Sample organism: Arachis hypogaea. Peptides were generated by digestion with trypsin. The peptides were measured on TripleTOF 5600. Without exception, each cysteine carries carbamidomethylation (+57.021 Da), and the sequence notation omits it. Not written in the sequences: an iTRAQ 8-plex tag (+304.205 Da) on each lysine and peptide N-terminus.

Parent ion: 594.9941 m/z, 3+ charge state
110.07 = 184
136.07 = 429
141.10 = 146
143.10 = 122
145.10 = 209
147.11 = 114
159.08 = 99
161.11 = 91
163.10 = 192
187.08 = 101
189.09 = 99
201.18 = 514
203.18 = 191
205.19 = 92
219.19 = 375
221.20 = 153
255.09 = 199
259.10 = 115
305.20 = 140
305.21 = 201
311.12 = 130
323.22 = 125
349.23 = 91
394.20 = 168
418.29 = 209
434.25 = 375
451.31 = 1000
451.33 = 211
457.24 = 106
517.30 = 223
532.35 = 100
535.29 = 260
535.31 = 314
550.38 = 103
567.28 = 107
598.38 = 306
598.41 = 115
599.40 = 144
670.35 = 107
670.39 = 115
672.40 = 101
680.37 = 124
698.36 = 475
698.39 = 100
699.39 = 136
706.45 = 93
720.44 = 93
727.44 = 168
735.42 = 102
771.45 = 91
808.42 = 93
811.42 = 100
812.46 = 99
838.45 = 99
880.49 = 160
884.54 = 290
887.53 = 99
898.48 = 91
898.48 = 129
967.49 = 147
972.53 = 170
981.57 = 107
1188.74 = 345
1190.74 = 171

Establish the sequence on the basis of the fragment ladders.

Precursor: m/z 594.9941; charge: 3+; neutral mass: 1781.960 Da.

y ions: C-terminus first, starting mass water plus a proton (19.018):
y1 451.31: +432.29 = K(+304.21)
y2 598.38: +147.07 = F
y3 727.44: +129.06 = E
y ion 972.53: +245.09 = tentatively M + N, order unknown
MH+ - last y ion: 810.44 = a gap, not read here

The b ladder begins at 1.007 (a proton) and is read from the N-terminus:
b1 434.25: +433.24 = E with the terminal +304.21
b2 535.31: +101.06 = T
b3 698.36: +163.05 = Y
b5 898.48: +200.12 = tentatively L/I + S, or T + V, order unknown

The complement of y 972.53 lies 113.09 from b 698.36: L/I
The complement of y 972.53 lies 87.03 from b 898.48: S
The complement of y 727.44 lies 158.06 from b 898.48: tentatively A + S, or G + T, order unknown

Sequence with mass gaps: ETYLS(158.06 Da)EFK. L = Leu or Ile.

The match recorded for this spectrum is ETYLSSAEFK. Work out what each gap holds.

- SA: calculated 158.069, observed 158.06
Its calculated mass is 1781.966 Da, and the precursor gives 1781.960.

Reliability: 99%
Assigned peaks: 451.31 y1; 598.38 y2; 727.44 y3; 972.53 y6; 434.25 b1; 535.31 b2; 698.36 b3; 898.48 b5; 517.30 b2-H2O; 680.37 b3-H2O; 967.49 b6-H2O; 136.07 immonium Y